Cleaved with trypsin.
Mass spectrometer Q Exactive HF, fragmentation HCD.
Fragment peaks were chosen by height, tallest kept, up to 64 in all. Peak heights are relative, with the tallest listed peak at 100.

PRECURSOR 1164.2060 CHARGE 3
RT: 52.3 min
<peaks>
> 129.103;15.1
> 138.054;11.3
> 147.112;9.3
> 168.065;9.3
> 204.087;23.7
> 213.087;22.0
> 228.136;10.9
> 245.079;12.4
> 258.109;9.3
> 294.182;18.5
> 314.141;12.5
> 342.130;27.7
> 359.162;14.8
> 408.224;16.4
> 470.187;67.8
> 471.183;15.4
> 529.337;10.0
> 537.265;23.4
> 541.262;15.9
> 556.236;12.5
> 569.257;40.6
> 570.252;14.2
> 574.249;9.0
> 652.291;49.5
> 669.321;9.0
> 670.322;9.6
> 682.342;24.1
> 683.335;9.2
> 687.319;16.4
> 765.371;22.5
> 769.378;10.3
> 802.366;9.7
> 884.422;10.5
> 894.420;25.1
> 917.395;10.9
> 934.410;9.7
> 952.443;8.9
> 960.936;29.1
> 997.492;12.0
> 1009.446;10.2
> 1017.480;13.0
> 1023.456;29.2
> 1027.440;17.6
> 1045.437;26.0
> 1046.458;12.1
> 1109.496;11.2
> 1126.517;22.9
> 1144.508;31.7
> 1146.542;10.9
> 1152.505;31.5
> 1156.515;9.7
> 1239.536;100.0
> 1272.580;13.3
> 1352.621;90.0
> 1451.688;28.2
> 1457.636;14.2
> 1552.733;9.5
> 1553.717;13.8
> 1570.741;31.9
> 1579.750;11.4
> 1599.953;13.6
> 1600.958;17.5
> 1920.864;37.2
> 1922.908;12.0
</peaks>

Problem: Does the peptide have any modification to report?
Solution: No modification to report.

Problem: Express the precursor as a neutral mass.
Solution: Taking the proton mass 1.00728 off the m/z and then multiplying by 3 gives 3489.596 Da.

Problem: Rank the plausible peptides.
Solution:
1. SAGTQELDDQVQANLPDEQVLSEEEIDENFK: 99%

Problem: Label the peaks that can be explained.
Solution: 1239.536: y10, 1352.621: y11, 470.187: int. PDEQ, 652.291: y5, 569.257: int. PDEQV, 1920.864: y16, 1570.741: b15, 1144.508: b11, 1152.505: y9, 1023.456: y8, 960.936: y16 2+, 1451.688: y12, 342.130: int. PDE, 1045.437: b10, 894.420: y7, 682.342: int. PDEQVL, 537.265: y4, 1126.517: b11-H2O, 765.371: y6, 213.087: int. PD, 294.182: y2, 1027.440: b10-H2O, 687.319: b7, 408.224: y3, 129.103: y1-H2O, 1457.636: b14, 1553.717: b15-NH3, 1272.580: b12, 1017.480: y17 2+, 556.236: b6-H2O, 1579.750: y13, 228.136: int. QV, 917.395: b9, 802.366: b8, 1552.733: b15-H2O, 147.112: y1, 258.109: int. QE, 574.249: b6, 669.321: b7-H2O